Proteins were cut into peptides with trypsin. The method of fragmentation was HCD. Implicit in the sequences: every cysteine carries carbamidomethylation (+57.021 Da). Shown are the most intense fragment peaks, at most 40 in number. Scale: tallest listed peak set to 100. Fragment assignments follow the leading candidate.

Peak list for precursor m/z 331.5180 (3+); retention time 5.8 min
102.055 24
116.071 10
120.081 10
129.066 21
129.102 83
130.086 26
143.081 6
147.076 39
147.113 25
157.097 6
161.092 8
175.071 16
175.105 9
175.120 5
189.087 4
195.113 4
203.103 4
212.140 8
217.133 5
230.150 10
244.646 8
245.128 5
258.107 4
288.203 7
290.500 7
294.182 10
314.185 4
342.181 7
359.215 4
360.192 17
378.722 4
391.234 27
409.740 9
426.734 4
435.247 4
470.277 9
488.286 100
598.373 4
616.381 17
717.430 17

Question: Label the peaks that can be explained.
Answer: y4 = 488.286 | y1-H2O = 129.102 | a2 = 147.076 | y3 = 391.234 | y1-NH3 = 130.086 | y1 = 147.113 | y5 = 616.381 | y6 = 717.430 | b2 = 175.071 | y2 = 294.182 | immonium F = 120.081 | int. TK = 230.150 | y7^2 = 409.740 | y4-H2O = 470.277 | y4^2 = 244.646 | int. ST-CO = 161.092 | int. TK-H2O = 212.140 | int. PPF = 342.181 | int. PF = 245.128 | int. PF-CO = 217.133 | int. ST = 189.087 | y6^2 = 359.215 | b3-H2O = 258.107 | int. PP = 195.113 | int. TT = 203.103

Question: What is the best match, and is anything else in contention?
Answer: {"SSTTKPPFK": "almost certain"}